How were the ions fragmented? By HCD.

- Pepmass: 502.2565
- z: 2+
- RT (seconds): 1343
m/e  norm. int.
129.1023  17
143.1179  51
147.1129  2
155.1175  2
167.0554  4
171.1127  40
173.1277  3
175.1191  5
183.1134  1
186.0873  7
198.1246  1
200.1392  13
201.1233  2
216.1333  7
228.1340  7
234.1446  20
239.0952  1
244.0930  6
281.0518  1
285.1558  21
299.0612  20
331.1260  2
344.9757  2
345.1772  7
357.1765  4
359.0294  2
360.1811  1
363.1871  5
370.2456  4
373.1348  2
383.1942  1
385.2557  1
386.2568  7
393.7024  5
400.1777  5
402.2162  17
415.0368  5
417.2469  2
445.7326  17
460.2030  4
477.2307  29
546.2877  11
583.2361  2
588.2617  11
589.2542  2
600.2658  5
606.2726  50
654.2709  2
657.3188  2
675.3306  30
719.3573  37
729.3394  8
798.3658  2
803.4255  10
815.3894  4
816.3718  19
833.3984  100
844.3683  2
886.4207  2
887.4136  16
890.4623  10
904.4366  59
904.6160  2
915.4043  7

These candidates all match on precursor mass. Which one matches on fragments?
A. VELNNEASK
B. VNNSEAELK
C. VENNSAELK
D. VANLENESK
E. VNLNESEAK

Answer: D, VANLENESK.

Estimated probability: 99%
Interpreted peaks: 129.1023 -> y1-H2O, 143.1179 -> a2, 147.1129 -> y1, 171.1127 -> b2, 186.0873 -> internal AN, 200.1392 -> internal NL-CO, 216.1333 -> y2-H2O, 228.1340 -> internal NL, 234.1446 -> y2, 244.0930 -> internal EN, 285.1558 -> b3, 331.1260 -> internal NES, 345.1772 -> y3-H2O, 357.1765 -> internal NLE, 360.1811 -> y6++, 363.1871 -> y3, 373.1348 -> internal ENE, 460.2030 -> y4-NH3, 477.2307 -> y4, 588.2617 -> y5-H2O, 606.2726 -> y5, 719.3573 -> y6, 815.3894 -> y7-H2O, 816.3718 -> y7-NH3, 833.3984 -> y7, 886.4207 -> y8-H2O, 887.4136 -> y8-NH3, 904.4366 -> y8